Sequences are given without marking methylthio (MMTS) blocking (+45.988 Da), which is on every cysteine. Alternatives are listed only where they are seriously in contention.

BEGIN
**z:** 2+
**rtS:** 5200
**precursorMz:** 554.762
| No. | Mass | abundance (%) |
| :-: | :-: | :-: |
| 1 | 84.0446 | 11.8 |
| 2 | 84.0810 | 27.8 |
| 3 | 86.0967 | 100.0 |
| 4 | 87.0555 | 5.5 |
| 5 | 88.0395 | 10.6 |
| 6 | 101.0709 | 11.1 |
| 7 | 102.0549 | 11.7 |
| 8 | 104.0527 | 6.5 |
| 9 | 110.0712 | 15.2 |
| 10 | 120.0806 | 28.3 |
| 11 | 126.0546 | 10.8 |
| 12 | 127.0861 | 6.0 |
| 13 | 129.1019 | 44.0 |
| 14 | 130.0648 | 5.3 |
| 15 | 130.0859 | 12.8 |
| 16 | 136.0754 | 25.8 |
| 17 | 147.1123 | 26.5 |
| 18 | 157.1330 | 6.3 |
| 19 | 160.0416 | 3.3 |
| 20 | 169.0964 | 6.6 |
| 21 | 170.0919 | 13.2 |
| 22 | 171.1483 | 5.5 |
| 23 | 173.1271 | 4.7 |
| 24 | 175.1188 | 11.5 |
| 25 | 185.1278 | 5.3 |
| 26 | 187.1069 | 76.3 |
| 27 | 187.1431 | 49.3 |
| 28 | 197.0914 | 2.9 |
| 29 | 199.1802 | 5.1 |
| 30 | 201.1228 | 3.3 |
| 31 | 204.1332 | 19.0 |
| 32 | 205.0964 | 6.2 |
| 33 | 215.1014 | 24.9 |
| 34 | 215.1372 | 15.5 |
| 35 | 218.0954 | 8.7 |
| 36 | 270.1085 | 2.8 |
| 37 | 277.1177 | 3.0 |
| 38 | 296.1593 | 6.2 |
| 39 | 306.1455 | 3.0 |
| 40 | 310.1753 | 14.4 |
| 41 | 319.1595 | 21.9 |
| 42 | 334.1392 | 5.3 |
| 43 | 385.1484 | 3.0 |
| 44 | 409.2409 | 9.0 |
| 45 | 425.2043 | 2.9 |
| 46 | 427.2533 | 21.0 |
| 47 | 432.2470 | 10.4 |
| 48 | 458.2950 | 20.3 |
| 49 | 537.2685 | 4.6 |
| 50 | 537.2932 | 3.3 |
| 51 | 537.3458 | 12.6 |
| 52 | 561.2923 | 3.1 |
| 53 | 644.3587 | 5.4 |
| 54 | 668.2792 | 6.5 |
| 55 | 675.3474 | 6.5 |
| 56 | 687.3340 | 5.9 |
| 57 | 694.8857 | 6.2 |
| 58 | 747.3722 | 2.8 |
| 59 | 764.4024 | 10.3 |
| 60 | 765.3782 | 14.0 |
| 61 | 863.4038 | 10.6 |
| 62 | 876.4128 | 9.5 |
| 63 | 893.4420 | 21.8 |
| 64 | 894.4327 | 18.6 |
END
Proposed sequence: DVEGFELN(+0.98)GK - 99%
Modifications: deamidation on N8; Monoisotopic mass: 1107.5084 Da; Bonds covered: 7 of 9; Source protein: 5'-3' exoribonuclease 2 (RAT1, Q02792); Taxon: Saccharomyces cerevisiae; Observed mass: 1107.509 Da
Annotation:
* 147.11 = y1+
* 204.13 = y2+
* 319.16 = y3+
* 432.25 = y4+
* 561.29 = y5+
* 765.38 = y7+
* 894.43 = y8+
* 215.10 = b2+
* 129.10 = y1-H2O+
* 130.09 = y1-NH3+
* 747.37 = y7-H2O+
* 876.41 = y8-H2O+
* 197.09 = b2-H2O+
* 88.04 = a1+
* 187.11 = a2+
* 205.10 = internal GF
* 277.12 = internal FE
* 334.14 = internal EGF
* 84.04 = immonium E-H2O
* 84.08 = immonium K-NH3
* 86.10 = immonium L/I
* 102.05 = immonium E
* 120.08 = immonium F

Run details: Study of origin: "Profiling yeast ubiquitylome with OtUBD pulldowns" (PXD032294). Taxon: Saccharomyces cerevisiae. Recorded for this sample: material: whole cell lysate, affinity pulldown eluate; medium: YPD; time: mid-exponential phase. Peptides were generated by digestion with trypsin. The mass spectrometer used for acquisition was Q Exactive.